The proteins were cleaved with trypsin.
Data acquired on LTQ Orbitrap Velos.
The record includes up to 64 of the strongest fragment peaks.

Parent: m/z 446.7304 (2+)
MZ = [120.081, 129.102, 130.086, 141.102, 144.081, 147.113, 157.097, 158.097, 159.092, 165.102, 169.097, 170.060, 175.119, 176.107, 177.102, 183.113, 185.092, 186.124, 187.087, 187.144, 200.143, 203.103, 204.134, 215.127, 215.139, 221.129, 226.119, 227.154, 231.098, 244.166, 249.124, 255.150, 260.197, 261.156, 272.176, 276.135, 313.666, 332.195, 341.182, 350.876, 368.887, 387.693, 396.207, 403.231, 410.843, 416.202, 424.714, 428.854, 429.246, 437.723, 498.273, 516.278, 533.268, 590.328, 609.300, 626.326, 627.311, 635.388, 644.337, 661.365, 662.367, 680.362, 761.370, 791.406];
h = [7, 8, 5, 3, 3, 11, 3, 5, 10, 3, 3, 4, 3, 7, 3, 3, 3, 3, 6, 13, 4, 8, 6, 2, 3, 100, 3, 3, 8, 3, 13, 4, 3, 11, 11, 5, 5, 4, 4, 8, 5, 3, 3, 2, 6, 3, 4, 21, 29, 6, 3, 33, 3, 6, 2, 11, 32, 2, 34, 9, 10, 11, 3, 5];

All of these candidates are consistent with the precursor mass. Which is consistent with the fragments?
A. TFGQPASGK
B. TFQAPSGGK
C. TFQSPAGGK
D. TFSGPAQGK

C = TFQSPAGGK.

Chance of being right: 99%
Fragment matches: 221.129 a2; 644.337 y7; 516.278 y6; 627.311 y7-NH3; 429.246 y5; 249.124 b2; 261.156 y3; 147.113 y1; 626.326 y7-H2O; 129.102 y1-H2O; 120.081 F immonium; 204.134 y2; 437.723 p-H2O(2+); 313.666 y7-H2O(2+); 130.086 y1-NH3; 276.135 FQ internal; 791.406 y8; 332.195 y4; 169.097 PA internal; 185.092 SP internal; 226.119 PAG internal; 396.207 y8(2+); 387.693 y8-NH3(2+); 141.102 PA-CO internal; 157.097 SP-CO internal; 498.273 y6-H2O; 186.124 y2-H2O; 215.127 y5(2+)